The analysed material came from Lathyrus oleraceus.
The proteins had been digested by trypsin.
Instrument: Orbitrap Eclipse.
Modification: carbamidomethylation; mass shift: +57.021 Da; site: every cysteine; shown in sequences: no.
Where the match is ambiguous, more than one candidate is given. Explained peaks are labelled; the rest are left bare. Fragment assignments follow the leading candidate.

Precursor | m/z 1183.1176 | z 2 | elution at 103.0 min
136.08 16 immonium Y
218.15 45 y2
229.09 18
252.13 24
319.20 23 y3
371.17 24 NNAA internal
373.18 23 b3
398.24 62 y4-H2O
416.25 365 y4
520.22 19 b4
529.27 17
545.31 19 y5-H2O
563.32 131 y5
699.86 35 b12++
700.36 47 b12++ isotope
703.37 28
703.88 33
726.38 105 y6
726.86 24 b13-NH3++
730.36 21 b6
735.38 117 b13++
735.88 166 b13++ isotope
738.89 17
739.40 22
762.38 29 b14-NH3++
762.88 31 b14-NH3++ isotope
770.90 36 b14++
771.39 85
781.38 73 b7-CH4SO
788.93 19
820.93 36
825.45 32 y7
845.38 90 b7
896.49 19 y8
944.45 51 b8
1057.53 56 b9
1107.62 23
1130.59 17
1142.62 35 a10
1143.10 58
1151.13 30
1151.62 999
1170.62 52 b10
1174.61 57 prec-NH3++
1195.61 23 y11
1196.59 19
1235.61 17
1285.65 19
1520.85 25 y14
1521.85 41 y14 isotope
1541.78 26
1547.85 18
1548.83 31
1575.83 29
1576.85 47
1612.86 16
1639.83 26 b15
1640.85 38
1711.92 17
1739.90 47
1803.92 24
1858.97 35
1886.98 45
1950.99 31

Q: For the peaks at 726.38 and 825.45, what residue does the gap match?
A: The difference is 99.07, which corresponds to valine (V), residue mass 99.07.

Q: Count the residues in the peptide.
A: Its length is 21 residues.

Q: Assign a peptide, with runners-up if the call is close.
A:
1. RSEM(+15.99)PLDVLINNAAVYFPTAK, probability 0.99

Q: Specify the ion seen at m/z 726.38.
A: The signal at m/z 726.38 is annotated y6: the last 6 residues (YFPTAK), charge 1+.

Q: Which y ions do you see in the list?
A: y2, y3, y4, y5, y6, y7, y8, y11 and y14.

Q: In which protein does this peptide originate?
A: Protochlorophyllide reductase, chloroplastic (3PCR, Q01289, Pisum sativum), residues 160 to 180; the same sequence is also encoded elsewhere (other genes: 1).